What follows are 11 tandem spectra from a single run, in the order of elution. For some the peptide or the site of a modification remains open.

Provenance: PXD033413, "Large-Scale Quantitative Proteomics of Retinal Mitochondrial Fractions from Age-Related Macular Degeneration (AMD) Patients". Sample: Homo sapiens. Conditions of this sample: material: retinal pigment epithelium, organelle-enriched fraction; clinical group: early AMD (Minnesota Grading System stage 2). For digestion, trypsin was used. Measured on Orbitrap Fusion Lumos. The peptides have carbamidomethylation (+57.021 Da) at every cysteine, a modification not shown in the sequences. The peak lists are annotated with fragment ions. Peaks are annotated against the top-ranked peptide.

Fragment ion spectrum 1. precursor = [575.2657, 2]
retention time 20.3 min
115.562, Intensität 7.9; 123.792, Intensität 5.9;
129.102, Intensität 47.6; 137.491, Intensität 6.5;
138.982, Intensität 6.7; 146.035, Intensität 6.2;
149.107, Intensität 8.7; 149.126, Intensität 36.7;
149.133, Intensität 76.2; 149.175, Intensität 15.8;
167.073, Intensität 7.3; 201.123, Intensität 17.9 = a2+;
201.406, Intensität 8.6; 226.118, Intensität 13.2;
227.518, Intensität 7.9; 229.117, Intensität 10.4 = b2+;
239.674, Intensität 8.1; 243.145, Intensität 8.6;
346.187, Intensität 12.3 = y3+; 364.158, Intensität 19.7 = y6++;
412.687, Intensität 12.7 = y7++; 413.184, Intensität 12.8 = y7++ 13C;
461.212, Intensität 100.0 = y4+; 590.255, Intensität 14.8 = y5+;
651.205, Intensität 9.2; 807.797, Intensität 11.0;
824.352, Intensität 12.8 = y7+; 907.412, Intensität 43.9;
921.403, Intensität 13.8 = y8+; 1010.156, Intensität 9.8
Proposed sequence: VEPPHEN[Deamidated]GNR [70%] / something else [30%]

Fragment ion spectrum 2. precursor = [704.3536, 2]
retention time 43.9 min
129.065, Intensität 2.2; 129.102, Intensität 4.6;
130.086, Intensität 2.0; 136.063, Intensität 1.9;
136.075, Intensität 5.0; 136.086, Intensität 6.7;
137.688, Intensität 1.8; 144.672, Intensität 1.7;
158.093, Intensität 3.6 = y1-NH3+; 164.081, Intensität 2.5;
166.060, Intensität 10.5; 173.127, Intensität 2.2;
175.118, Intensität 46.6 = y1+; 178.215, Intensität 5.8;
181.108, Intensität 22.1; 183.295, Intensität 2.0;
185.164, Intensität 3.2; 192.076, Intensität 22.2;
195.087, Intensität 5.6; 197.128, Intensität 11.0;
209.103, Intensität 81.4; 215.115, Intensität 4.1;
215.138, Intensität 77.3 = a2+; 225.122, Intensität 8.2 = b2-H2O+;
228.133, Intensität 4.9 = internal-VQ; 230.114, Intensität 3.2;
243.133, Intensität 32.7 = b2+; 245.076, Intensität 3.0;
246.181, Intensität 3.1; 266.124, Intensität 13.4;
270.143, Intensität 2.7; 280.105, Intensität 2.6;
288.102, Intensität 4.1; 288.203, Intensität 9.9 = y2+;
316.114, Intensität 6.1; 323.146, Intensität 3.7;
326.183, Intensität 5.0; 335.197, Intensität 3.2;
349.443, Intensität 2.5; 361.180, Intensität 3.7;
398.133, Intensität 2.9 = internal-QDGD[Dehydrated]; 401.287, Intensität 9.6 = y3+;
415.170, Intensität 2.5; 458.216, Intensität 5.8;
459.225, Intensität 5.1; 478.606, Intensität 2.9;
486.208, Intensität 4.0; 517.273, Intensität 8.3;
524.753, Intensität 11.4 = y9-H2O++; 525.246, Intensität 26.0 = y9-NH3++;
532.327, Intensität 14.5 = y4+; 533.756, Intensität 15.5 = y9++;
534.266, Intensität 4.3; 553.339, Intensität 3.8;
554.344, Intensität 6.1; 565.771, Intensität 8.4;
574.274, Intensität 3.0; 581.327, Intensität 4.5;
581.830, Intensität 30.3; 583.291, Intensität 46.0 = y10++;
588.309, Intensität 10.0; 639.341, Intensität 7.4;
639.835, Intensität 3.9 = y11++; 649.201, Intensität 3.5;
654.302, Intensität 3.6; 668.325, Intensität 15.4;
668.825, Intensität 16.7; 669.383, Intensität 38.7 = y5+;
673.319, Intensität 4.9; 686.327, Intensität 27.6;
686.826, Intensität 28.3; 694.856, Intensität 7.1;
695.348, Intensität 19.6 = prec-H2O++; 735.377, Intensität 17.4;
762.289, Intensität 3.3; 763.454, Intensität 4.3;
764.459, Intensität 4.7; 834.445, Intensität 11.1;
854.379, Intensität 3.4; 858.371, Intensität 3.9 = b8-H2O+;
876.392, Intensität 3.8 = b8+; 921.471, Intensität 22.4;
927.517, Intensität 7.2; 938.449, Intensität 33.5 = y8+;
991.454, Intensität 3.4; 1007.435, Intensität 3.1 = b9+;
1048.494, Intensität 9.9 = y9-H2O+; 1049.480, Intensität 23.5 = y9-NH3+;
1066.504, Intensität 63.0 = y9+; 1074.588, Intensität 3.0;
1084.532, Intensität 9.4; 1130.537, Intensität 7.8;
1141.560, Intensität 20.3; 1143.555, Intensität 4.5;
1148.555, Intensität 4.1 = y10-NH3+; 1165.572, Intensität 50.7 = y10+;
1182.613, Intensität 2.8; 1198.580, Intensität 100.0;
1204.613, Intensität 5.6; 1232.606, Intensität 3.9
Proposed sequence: EIVQDGD[Dehydrated]HMIIR [45%] / EIVQD[Dehydrated]GDHMIIR [40%]

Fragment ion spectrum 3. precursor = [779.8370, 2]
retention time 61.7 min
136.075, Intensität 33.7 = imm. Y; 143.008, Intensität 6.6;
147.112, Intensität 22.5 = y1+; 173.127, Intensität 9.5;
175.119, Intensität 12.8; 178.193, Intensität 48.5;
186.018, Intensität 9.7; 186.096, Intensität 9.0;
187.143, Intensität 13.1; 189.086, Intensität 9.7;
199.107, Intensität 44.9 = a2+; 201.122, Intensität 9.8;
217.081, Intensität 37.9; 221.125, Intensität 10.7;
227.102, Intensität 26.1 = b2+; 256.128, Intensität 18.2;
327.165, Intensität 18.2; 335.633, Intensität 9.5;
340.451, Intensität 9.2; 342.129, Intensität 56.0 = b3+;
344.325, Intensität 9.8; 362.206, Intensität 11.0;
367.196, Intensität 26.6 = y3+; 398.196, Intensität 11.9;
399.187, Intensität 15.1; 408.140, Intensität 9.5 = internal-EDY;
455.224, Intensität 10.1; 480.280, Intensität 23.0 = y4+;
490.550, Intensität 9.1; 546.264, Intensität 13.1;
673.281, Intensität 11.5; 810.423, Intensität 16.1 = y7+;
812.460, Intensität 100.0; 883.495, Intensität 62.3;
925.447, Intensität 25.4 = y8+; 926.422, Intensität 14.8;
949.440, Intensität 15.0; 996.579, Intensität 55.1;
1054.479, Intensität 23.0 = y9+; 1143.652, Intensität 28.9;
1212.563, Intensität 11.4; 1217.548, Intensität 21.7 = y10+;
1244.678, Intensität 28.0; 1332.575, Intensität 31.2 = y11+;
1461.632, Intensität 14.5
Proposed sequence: PEDYEDGCILGYK [99%]
Modifications: only the fixed ones
Backbone bonds with an ion: 8 of 12
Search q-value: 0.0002

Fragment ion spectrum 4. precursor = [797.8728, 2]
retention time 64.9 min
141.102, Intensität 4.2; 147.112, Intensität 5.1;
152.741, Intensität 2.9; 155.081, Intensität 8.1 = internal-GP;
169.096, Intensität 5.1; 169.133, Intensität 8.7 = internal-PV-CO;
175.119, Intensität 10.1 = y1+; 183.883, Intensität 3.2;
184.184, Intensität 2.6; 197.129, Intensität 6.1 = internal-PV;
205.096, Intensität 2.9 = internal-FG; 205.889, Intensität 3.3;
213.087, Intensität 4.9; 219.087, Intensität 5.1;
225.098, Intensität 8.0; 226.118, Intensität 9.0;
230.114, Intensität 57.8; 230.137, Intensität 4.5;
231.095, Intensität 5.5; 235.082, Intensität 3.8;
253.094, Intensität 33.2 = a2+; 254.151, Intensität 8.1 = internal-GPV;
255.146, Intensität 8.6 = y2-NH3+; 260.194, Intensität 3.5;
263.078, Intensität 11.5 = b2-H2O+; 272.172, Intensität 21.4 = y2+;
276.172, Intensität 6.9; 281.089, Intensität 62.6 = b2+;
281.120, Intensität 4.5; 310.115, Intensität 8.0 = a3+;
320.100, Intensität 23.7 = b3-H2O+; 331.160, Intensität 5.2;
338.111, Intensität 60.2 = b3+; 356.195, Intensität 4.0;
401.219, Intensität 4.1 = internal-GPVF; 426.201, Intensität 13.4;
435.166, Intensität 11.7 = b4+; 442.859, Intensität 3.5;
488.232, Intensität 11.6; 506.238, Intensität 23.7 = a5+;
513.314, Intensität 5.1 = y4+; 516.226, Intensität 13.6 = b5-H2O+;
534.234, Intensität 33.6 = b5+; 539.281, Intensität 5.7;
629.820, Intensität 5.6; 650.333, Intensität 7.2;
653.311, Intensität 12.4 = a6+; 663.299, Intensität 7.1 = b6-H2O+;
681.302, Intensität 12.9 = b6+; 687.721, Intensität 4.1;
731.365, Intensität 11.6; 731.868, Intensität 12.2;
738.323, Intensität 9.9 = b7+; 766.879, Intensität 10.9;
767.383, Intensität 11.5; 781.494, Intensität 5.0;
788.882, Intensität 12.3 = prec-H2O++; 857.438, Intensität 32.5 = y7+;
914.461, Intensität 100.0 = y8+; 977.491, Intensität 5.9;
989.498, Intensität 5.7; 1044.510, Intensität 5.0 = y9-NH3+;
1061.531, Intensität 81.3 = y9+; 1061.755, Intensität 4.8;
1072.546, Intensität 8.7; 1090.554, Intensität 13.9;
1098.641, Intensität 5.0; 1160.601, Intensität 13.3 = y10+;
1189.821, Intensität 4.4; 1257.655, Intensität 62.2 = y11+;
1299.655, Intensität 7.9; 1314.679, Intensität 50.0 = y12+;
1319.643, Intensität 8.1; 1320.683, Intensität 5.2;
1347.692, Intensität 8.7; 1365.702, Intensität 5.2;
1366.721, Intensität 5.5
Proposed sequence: [Formyl]-DHGPVFGPCSQLPR [85%] / something else [15%]
Modifications: formylation on the N-terminus
Backbone bonds with an ion: 9 of 13
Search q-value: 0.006

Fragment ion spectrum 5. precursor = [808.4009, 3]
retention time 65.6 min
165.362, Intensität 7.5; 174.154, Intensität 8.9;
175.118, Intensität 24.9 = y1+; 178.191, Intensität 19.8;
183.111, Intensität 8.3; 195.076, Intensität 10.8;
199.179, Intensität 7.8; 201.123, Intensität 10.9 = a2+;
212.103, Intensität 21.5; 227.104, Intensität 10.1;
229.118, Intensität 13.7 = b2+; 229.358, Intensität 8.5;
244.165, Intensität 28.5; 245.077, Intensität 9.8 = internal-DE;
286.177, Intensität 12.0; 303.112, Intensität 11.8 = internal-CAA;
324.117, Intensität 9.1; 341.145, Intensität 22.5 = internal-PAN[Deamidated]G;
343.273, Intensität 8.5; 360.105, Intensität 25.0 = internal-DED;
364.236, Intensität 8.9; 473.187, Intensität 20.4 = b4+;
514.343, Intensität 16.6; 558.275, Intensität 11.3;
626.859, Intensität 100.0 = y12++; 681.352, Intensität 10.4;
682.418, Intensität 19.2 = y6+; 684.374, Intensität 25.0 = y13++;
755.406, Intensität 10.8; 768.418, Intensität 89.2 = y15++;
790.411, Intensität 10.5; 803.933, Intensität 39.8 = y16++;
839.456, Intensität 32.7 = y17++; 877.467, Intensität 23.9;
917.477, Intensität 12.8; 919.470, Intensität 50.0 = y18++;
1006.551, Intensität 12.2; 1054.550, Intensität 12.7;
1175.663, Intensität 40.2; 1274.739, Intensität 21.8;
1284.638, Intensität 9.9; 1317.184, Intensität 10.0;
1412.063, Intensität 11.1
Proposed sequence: LDEDLCAAPAN[Deamidated]GGNVSRPPVTLR [90%]
Modifications: deamidation on N11
Backbone bonds with an ion: 10 of 22
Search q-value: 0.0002

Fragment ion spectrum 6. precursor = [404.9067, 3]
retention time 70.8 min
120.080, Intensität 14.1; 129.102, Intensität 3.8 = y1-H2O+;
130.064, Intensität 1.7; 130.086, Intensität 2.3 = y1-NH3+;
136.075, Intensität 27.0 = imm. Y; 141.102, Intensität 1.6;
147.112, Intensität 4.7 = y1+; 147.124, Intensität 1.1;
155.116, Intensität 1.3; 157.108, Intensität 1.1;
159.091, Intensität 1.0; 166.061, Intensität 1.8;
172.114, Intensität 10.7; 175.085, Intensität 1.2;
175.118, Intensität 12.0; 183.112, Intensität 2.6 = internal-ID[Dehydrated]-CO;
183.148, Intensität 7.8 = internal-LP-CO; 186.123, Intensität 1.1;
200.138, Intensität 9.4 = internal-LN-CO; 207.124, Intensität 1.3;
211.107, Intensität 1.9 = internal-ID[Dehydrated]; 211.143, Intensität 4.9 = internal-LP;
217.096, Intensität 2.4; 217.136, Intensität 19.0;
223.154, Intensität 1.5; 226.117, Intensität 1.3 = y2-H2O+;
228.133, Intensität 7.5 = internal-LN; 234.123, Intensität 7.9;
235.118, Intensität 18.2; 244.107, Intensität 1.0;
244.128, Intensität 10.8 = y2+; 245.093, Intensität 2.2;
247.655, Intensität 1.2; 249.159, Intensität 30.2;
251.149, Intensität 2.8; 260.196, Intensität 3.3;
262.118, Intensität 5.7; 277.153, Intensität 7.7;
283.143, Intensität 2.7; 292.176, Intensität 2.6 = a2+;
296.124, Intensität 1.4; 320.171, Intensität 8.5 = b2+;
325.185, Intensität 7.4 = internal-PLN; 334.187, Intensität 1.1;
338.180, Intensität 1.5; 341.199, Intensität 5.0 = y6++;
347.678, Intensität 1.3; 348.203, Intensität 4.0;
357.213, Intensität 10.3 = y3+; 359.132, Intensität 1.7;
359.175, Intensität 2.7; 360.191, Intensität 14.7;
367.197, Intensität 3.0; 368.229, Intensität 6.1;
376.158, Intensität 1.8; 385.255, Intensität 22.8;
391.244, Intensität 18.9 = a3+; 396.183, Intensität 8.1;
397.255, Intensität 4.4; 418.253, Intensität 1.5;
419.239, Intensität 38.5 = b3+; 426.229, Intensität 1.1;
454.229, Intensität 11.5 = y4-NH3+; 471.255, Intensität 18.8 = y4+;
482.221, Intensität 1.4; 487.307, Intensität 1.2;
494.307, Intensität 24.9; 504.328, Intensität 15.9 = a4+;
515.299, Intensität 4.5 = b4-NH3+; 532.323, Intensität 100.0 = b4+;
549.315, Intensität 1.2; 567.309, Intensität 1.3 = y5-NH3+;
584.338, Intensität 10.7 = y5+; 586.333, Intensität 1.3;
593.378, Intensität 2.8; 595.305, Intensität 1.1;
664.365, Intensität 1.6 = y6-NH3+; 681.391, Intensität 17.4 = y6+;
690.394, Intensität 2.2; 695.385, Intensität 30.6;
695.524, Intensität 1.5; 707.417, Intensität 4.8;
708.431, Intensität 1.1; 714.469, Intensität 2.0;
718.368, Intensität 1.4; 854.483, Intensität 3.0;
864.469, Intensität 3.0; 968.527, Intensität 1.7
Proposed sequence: RYVLPLNID[Dehydrated]K [90%]
Modifications: dehydration on D9
Backbone bonds with an ion: 8 of 9
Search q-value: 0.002

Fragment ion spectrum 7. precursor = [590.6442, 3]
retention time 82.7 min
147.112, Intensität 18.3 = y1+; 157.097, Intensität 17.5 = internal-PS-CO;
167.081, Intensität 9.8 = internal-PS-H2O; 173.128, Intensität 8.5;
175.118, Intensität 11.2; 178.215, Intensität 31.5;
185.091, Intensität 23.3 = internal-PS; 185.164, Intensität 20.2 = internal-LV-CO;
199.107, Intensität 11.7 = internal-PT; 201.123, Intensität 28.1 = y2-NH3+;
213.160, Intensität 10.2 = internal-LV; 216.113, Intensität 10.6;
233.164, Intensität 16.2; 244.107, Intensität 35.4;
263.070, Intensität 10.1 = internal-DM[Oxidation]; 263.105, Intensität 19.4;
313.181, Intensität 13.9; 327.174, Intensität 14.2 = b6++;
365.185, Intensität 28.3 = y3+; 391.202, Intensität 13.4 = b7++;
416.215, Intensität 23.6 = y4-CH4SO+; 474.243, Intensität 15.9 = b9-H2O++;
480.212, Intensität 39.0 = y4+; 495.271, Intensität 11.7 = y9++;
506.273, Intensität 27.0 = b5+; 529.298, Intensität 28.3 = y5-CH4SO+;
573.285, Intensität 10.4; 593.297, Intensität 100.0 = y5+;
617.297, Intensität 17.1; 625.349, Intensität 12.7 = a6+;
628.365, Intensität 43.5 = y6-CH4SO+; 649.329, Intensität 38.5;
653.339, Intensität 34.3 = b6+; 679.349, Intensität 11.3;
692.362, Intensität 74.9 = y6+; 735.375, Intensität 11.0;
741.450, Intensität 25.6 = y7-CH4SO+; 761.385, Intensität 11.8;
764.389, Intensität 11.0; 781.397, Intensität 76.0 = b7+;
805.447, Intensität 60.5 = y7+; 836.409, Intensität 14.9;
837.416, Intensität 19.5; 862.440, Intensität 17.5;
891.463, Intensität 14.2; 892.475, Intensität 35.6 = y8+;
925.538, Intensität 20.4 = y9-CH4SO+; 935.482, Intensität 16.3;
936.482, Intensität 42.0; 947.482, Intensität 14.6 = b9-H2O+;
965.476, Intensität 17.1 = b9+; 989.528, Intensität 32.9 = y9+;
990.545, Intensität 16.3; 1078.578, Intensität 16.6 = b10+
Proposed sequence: GPTHLFQPSLVLDM[Oxidation]AK [99%]
Modifications: oxidation on M14
Backbone bonds with an ion: 10 of 15
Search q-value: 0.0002

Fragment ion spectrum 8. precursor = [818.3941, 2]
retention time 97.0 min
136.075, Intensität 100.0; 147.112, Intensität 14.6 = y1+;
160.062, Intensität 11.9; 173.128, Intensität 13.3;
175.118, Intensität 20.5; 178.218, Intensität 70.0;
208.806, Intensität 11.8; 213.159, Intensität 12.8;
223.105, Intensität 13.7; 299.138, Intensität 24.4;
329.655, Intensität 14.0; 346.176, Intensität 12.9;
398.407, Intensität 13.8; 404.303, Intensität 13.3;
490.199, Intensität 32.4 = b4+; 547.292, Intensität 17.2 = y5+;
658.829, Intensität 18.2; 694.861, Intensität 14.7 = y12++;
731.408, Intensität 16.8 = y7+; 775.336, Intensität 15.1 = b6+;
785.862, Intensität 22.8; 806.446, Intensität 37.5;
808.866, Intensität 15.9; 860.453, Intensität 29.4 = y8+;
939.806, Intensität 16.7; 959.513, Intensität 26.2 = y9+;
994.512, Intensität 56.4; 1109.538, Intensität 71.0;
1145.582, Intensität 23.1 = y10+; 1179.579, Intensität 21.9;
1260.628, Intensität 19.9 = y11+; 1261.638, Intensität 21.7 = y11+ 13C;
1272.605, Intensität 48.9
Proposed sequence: DMKDWVEALNQASK as its M+1 isotope [99%]
Modifications: none
Backbone bonds with an ion: 8 of 13
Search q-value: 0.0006

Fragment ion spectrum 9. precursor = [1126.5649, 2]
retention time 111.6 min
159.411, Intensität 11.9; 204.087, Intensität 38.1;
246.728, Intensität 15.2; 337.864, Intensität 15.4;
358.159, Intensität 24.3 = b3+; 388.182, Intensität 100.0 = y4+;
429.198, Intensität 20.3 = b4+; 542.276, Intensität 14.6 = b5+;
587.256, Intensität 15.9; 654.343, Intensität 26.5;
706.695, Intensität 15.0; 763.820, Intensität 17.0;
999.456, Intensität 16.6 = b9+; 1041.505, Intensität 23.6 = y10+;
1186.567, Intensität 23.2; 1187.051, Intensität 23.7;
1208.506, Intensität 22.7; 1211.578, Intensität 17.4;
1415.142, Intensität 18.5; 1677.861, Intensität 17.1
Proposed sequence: EEVAILDDNLVKGPEELPTGN [90%]
Modifications: none
Backbone bonds with an ion: 6 of 20
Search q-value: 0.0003

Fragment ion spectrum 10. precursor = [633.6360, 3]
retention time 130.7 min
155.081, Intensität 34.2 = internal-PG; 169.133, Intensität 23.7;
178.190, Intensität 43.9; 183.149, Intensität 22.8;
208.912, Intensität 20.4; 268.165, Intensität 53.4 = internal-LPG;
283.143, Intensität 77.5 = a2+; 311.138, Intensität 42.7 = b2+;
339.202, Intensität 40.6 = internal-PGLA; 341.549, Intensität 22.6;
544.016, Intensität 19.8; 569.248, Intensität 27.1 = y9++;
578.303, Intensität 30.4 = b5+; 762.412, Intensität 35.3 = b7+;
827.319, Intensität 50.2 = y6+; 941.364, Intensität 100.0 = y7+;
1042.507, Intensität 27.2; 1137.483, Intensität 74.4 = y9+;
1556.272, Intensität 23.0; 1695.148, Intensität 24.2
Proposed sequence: FYLPGLAPVNFCDEEK [90%]
Modifications: only the fixed ones
Backbone bonds with an ion: 5 of 15
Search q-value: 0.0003

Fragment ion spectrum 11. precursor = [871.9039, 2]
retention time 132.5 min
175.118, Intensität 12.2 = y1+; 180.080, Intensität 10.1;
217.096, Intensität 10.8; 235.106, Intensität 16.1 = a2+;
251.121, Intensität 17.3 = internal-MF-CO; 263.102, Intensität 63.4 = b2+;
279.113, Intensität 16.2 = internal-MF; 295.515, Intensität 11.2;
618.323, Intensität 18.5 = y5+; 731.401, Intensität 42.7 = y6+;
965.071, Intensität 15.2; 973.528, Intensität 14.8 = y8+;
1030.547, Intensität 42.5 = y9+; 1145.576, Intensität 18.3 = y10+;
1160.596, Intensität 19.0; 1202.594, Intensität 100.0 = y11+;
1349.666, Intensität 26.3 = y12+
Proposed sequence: FDMFGDGELLTQVS[Formyl]R [60%] / FDMFGDGELLT[Formyl]QVSR [25%]